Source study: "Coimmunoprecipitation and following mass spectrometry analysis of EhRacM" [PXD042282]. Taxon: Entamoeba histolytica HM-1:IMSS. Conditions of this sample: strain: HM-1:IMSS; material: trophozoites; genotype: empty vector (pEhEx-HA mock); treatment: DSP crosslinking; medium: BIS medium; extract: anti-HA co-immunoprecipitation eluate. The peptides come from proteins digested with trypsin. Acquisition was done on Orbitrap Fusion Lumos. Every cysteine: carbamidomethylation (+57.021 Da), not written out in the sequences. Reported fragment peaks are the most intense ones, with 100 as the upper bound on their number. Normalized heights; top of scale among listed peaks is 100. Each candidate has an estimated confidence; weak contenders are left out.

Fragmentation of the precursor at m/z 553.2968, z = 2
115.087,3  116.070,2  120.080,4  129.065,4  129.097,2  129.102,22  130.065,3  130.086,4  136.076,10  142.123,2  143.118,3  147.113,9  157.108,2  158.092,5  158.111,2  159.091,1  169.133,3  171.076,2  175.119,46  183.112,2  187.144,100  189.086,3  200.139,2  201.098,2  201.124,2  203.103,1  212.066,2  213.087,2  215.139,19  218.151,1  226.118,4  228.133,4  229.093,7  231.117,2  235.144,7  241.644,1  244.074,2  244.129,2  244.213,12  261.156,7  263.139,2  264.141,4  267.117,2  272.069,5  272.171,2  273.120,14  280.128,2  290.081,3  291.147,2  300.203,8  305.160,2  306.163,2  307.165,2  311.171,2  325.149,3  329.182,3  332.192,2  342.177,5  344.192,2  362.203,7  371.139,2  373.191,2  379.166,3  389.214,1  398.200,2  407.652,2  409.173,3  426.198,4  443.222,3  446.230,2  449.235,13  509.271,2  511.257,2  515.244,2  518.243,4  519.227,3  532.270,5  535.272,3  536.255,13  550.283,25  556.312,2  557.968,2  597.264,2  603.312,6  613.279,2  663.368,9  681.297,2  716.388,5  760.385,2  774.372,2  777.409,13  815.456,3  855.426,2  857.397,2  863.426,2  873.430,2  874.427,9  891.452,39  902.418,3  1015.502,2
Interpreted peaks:
129.102 → y1-H2O
130.086 → y1-NH3
147.113 → y1
171.076 → internal-TS-H2O
187.144 → a2
189.086 → internal-TS
200.139 → internal-LN-CO
201.098 → internal-NN-CO
215.139 → b2
228.133 → internal-LN
229.093 → internal-NN
244.129 → y2-NH3
261.156 → y2
311.171 → b3-H2O
329.182 → b3
342.177 → internal-LNN
344.192 → y3-H2O
362.203 → y3
426.198 → b4-NH3
443.222 → b4
446.230 → y8++
449.235 → y4
532.270 → y5-H2O
550.283 → y5
556.312 → b5
663.368 → y6
760.385 → y7-NH3
777.409 → y7
874.427 → y8-NH3
891.452 → y8
Best match: TLNNLTSTNK
Confidence in the match: 99%
Precursor mass error: +1.4 ppm
Explained intensity: 56%
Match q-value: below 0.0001
Organism: Entamoeba histolytica